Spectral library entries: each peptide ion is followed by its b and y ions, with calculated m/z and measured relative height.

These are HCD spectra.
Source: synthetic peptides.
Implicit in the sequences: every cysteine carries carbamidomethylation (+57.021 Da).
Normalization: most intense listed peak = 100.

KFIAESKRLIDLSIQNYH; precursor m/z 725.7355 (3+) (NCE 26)
156.077 100 y1
276.171 17 b2
319.140 19 y2
389.255 15 b3
433.183 12 y3
460.292 6 b4
480.785 3 b8²⁺
537.327 3 b9²⁺
561.242 7 y4
589.334 5 b5
593.869 10 b10²⁺
651.382 27 b11²⁺
674.326 5 y5
676.366 2 b6
686.373 4 y11²⁺
707.924 11 b12²⁺
750.420 4 y12²⁺
751.440 12 b13²⁺
761.358 11 y6
793.936 16 y13²⁺
807.983 10 b14²⁺
858.457 16 y14²⁺
872.012 15 b15²⁺
874.442 17 y7
893.976 51 y15²⁺
929.033 28 b16²⁺
950.518 59 y16²⁺
989.469 7 y8
1010.565 37 b17²⁺
1024.052 47 y17²⁺
1301.758 1 b11
1614.958 1 b14

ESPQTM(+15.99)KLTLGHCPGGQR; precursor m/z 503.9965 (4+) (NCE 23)
175.119 3 y1
217.082 7 b2
257.640 5 y5²⁺
337.656 7 y6²⁺
361.510 2 y10³⁺
434.696 12 y8²⁺
441.903 7 y12³⁺
490.915 15 y13³⁺
491.238 44 y9²⁺
514.273 27 y5
524.598 53 y14³⁺
541.762 54 y10²⁺
567.284 19 y15³⁺
598.304 7 y11²⁺
599.635 100 y16³⁺
601.808 2 b11²⁺
628.645 8 y17³⁺
674.304 4 y6

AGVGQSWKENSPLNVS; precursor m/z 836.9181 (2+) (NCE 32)
129.066 5 b2
205.118 31 y2
228.134 44 b3
285.156 39 b4
319.161 22 y3
413.214 46 b5
494.259 4 y9²⁺
500.246 17 b6
529.298 53 y5
572.773 25 b11²⁺
587.299 5 y10²⁺
616.330 14 y6
621.299 38 b12²⁺
677.841 27 b13²⁺
686.326 23 b7
694.844 4 y12²⁺
734.863 30 b14²⁺
784.397 46 b15²⁺
814.421 12 b8
943.463 28 b9
987.511 23 y9
1057.506 55 b10
1144.538 100 b11
1173.590 13 y10
1241.591 18 b12
1260.622 20 y11
1354.675 26 b13
1445.702 4 y13
1468.718 12 b14

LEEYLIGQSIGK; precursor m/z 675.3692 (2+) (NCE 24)
147.113 3 y1
204.134 19 y2
243.134 58 b2
295.169 1 y6²⁺
317.218 5 y3
351.711 1 y7²⁺
372.177 33 b3
404.250 13 y4
408.253 1 y8²⁺
489.785 1 y9²⁺
532.309 7 y5
535.240 24 b4
554.306 5 y10²⁺
589.330 100 y6
618.827 2 y11²⁺
648.324 31 b5
702.414 71 y7
761.408 15 b6
815.499 40 y8
818.429 2 b7
946.488 2 b8
978.562 29 y9
1033.520 2 b9
1107.604 41 y10
1146.604 1 b10
1203.626 1 b11
1236.647 5 y11

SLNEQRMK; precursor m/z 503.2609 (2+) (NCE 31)
147.113 14 y1
201.123 31 b2
278.153 3 y2
315.166 6 b3
346.181 3 y5²⁺
364.688 3 b6²⁺
403.203 46 y6²⁺
434.254 7 y3
444.209 2 b4
459.745 22 y7²⁺
562.313 27 y4
691.356 30 y5
728.369 5 b6
805.398 100 y6
859.409 6 b7

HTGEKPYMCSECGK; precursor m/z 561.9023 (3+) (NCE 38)
147.113 100 y1
204.134 42 y2
239.114 60 b2
364.165 70 y3
425.178 19 b4
493.208 23 y4
553.273 46 b5
580.240 27 y5
740.270 87 y6
871.311 61 y7
1034.374 24 y8
1131.427 69 y9